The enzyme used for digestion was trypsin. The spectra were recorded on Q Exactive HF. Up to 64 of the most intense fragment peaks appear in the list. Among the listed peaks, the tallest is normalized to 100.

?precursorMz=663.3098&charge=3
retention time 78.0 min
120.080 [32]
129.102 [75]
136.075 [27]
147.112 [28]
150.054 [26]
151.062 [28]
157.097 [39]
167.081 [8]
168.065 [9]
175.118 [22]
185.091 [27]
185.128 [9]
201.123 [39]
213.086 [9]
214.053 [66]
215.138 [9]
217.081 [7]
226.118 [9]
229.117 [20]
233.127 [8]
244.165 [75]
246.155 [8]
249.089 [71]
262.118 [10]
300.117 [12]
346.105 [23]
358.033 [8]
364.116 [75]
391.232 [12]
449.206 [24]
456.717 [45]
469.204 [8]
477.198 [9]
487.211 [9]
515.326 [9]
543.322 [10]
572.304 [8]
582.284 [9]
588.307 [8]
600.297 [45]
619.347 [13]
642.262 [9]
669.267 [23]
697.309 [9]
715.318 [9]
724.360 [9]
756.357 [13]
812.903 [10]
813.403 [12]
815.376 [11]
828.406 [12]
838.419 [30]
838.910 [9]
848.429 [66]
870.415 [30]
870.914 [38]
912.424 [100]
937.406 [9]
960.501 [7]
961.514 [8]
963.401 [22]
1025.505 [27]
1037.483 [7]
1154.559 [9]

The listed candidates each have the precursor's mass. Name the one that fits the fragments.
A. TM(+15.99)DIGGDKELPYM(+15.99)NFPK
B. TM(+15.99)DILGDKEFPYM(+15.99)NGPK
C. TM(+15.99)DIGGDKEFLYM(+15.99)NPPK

Answer: A
Compare the matched b and y ions: 15 for A, 8 for B and 11 for C.

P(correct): 0.99
Explained peaks: 147.11 = y1 | 244.17 = y2 | 391.23 = y3 | 815.38 = y6 | 912.42 = y7 | 456.72 = y7++ | 1025.51 = y8 | 1154.56 = y9 | 756.36 = y13++ | 812.90 = y14++ | 870.42 = y15++ | 249.09 = b2 | 364.12 = b3 | 477.20 = b4 | 963.40 = b9 | 129.10 = y1-H2O | 588.31 = y5-CH4SO | 848.43 = y7-CH4SO | 961.51 = y8-CH4SO | 724.36 = y13-CH4SO++ | 838.42 = y15-CH4SO++ | 185.09 = b2-CH4SO | 300.12 = b3-CH4SO | 346.11 = b3-H2O | 449.21 = a4 | 201.12 = int DI-CO | 229.12 = int DI | 262.12 = int NF | 669.27 = int PYM(+15.99)NF | 120.08 = Imm-F | 136.08 = Imm-Y | 813.40 = y14++ M+1 | 870.91 = y15++ M+1